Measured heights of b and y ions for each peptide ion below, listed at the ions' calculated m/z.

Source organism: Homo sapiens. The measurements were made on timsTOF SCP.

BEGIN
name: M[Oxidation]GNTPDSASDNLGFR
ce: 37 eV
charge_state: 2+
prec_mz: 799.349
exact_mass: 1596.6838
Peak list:
"319.107","339" [b3+]
"322.187","239" [y2+]
"379.209","367" [y3+]
"420.155","999" [b4+]
"517.208","272" [b5+]
"606.336","450" [y5+]
"632.234","83" [b6+]
"719.266","330" [b7+]
"721.363","491" [y6+]
"790.304","293" [b8+]
"808.395","186" [y7+]
"877.336","359" [b9+]
"879.432","198" [y8+]
"966.464","153" [y9+]
"992.363","314" [b10+]
"1081.491","520" [y10+]
"1106.406","198" [b11+]
"1178.544","210" [y11+]
"1219.490","268" [b12+]
END

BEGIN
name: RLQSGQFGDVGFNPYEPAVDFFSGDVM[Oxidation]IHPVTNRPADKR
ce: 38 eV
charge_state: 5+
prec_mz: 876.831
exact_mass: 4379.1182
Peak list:
"303.214","901" [y2+]
"398.251","468" [b3+]
"495.244","839" [b9++]
"544.778","524" [b10++]
"573.289","629" [b11++]
"577.325","594" [y10++]
"586.331","405" [y5+]
"646.823","573" [b12++]
"670.363","719" [b6+]
"703.844","650" [b13++]
"752.371","999" [b14++]
"817.432","349" [b7+]
"898.424","671" [b16++]
"954.989","496" [y17++]
"989.480","405" [b9+]
"1088.548","293" [b10+]
"1102.057","692" [y19++]
"1145.570","245" [b11+]
"1406.681","140" [b13+]
END

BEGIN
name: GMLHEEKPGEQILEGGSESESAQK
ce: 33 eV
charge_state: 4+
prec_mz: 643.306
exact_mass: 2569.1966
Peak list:
"346.208","72" [y3+]
"433.241","379" [y4+]
"439.212","744" [b4+]
"562.283","999" [y5+]
"568.255","202" [b5+]
"618.788","993" [b11++]
"649.315","659" [y6+]
"675.330","816" [b12++]
"697.297","372" [b6+]
"731.855","529" [y14++]
"731.872","542" [b13++]
"778.358","418" [y7+]
"796.376","646" [y15++]
"796.393","692" [b14++]
"824.904","666" [b15++]
"825.392","261" [b7+]
"853.414","405" [b16++]
"865.390","536" [y8+]
"922.411","450" [y9+]
"922.445","59" [b8+]
"979.433","327" [y10+]
"1108.475","222" [y11+]
"1221.559","274" [y12+]
"1236.568","359" [b11+]
END

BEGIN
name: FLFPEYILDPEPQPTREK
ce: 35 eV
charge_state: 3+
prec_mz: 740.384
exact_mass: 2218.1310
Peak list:
"261.160","928" [b2+]
"408.228","503" [b3+]
"428.238","902" [y7++]
"432.257","574" [y3+]
"533.304","522" [y4+]
"541.285","786" [y9++]
"630.357","831" [y5+]
"634.324","284" [b5+]
"655.341","670" [y11++]
"711.883","838" [y12++]
"758.416","316" [y6+]
"797.387","561" [b6+]
"855.468","309" [y7+]
"857.936","64" [y14++]
"906.462","658" [y15++]
"979.997","999" [y16++]
"1037.020","561" [b17++]
"1081.564","245" [y9+]
"1196.591","303" [y10+]
"1309.675","419" [y11+]
END

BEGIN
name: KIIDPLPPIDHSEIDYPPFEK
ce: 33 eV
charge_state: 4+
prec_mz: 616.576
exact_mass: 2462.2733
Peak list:
"276.155","500" [y2+]
"309.168","486" [y5++]
"355.270","999" [b3+]
"423.224","471" [y3+]
"448.213","173" [y7++]
"470.297","350" [b4+]
"520.277","476" [y4+]
"567.350","411" [b5+]
"617.329","448" [y5+]
"680.434","448" [b6+]
"728.396","546" [b13++]
"738.836","556" [y12++]
"777.487","401" [b7+]
"780.393","378" [y6+]
"843.904","696" [y14++]
"892.430","808" [y15++]
"895.420","280" [y7+]
"1224.578","154" [y10+]
END

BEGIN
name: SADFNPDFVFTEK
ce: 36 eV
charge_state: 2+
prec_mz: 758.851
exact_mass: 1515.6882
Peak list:
"274.103","623" [b3+]
"276.155","215" [y2+]
"377.203","346" [y3+]
"421.172","567" [b4+]
"524.271","999" [y4+]
"535.215","623" [b5+]
"623.340","185" [y5+]
"747.294","129" [b7+]
"770.408","309" [y6+]
"885.435","70" [y7+]
"894.363","153" [b8+]
"982.488","749" [y8+]
"993.431","126" [b9+]
"1096.531","250" [y9+]
"1243.599","129" [y10+]
"1358.626","271" [y11+]
"1370.590","86" [b12+]
END

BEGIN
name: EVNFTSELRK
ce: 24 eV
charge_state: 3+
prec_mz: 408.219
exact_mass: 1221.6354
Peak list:
"367.214","700" [y6++]
"416.298","539" [y3+]
"440.748","695" [y7++]
"497.769","304" [y8++]
"545.341","241" [y4+]
"632.373","545" [y5+]
"733.420","999" [y6+]
"880.489","431" [y7+]
END

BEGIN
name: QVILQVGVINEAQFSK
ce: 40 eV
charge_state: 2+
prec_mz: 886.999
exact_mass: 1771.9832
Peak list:
"228.134","570" [b2+]
"341.218","843" [b3+]
"381.213","821" [y3+]
"454.302","170" [b4+]
"509.272","829" [y4+]
"580.309","718" [y5+]
"582.361","392" [b5+]
"681.429","459" [b6+]
"738.451","999" [b7+]
"823.394","562" [y7+]
"936.479","681" [y8+]
"1035.547","503" [y9+]
"1092.568","533" [y10+]
"1191.637","67" [y11+]
END